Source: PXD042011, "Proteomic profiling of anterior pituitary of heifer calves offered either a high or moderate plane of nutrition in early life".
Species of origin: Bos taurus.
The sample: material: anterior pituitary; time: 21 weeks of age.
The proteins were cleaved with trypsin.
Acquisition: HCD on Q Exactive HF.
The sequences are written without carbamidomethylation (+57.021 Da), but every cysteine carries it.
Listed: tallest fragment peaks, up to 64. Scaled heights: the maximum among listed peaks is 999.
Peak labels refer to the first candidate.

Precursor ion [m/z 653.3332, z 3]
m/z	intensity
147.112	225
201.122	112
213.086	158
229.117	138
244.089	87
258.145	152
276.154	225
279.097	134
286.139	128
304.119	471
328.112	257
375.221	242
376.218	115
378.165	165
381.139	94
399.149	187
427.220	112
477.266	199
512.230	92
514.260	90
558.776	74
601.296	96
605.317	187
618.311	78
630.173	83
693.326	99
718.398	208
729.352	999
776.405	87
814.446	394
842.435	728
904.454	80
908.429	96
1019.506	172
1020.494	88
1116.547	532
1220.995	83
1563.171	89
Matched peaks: 147.112 y1 +K; 376.218 y3 +TQ; 477.266 y4 +T; 605.317 y5 +Q; 718.398 y6 +I; 1019.506 y9 +DDA; 1116.547 y10 +P; 558.776 y10 2+; 514.260 b4; 601.296 b5 +S; 729.352 b6 +Q; 842.435 b7 +L; 258.145 y2-NH3; 213.086 internal-PD; 328.112 internal-PDD; 399.149 internal-PDDA; 512.230 internal-PDDAI
ID: VREESQLPDDAIQTTQK (almost certain, 99%)
Precursor error: +1.3 ppm
Backbone bonds with an ion: 10 of 16
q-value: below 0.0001
Source protein: A-kinase anchoring protein 12 (AKAP12, A0A3Q1MSB2)
Protein positions: 1016-1032
Precursor neutral mass: 1956.978 Da